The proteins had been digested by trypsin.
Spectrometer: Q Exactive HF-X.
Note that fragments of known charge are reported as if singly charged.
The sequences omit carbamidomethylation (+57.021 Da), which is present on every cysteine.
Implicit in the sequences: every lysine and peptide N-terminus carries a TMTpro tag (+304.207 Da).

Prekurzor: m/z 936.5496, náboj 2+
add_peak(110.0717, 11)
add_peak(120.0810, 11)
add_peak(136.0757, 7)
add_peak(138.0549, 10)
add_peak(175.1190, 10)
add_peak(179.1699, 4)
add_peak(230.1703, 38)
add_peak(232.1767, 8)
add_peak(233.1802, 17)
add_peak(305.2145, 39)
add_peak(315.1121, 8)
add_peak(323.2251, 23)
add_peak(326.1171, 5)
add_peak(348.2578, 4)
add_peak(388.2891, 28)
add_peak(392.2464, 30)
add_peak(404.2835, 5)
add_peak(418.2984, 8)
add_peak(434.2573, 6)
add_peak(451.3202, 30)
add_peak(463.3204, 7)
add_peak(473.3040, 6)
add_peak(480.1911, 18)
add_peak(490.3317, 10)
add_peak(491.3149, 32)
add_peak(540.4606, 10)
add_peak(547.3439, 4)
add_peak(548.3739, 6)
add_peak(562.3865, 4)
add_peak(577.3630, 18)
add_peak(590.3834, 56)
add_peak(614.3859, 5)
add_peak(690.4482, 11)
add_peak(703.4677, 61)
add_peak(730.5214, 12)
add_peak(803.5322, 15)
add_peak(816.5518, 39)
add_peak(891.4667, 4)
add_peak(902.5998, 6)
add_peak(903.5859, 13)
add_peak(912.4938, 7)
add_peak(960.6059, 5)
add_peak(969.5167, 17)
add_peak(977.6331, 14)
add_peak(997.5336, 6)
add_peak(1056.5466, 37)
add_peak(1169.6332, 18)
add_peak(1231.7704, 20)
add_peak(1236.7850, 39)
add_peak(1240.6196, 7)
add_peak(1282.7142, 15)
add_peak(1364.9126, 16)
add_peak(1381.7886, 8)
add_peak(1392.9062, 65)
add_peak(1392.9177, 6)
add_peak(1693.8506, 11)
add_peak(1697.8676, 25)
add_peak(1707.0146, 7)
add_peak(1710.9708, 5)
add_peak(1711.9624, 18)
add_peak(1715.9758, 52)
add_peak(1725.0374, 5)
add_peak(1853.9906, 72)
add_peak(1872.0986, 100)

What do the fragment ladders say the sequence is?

The precursor ion at m/z 936.5496 carries charge 2+, so its neutral mass is 1871.085 Da.

y-ion ladder, read starting at the C-terminus, from H2O plus a proton (19.018):
y2 326.1171: +307.0993 = tentatively C(+57.02) + F, order unknown
y4 480.1911: +154.0740 = tentatively G + P, order unknown
y5 912.4938: +432.3027 = K(+304.21)
y6 969.5167: +57.0229 = G
y7 1056.5466: +87.0299 = S
y8 1169.6332: +113.0866 = L/I
y9 1282.7142: +113.0810 = L/I
y10 1381.7886: +99.0744 = V
Beyond the last y ion, up to the whole peptide (MH+): 490.30 = tentatively W, or S + V, after taking off the terminal +304.21, order unknown

b ions, from the N-terminus, starting at a proton (1.007):
b1 392.2464: +391.2391 = S with the terminal +304.21
b2 491.3149: +99.0685 = V
b3 590.3834: +99.0685 = V
b4 703.4677: +113.0843 = L/I
b5 816.5518: +113.0841 = L/I
b6 903.5859: +87.0341 = S
b7 960.6059: +57.0200 = G
b8 1392.9062: +432.3003 = K(+304.21)
b ion 1707.0146: +314.1084 = a gap, not read here
Between the last b ion and the whole peptide (MH+ - H2O): 147.07 = F

Across the two ladders, b 1707.0146 to the complement of y 326.1171: 160.03 = C(+57.02)

These singly charged ions give only part of the sequence: SVVLLSGK[154.0740 Da]CF. L is written for L/I.

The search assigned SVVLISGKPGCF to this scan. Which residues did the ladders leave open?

154.0740 = PG (calculated 154.074)
Calculated mass 1871.084 Da; observed 1871.085 Da.

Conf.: 99%
Ions assigned: 326.1171 [y2] | 480.1911 [y4] | 912.4938 [y5] | 969.5167 [y6] | 1056.5466 [y7] | 1169.6332 [y8] | 1282.7142 [y9] | 1381.7886 [y10] | 392.2464 [b1] | 491.3149 [b2] | 590.3834 [b3] | 703.4677 [b4] | 816.5518 [b5] | 903.5859 [b6] | 960.6059 [b7] | 1392.9062 [b8] | 1707.0146 [b11] | 473.3040 [b2-H2O] | 463.3204 [a2] | 562.3865 [a3] | 1364.9126 [a8] | 1872.0986 [parent] | 315.1121 [int PGC] | 577.3630 [int SGK] | 690.4482 [int ISGK] | 120.0810 [Imm-F] | 305.2145 [cleaved tag]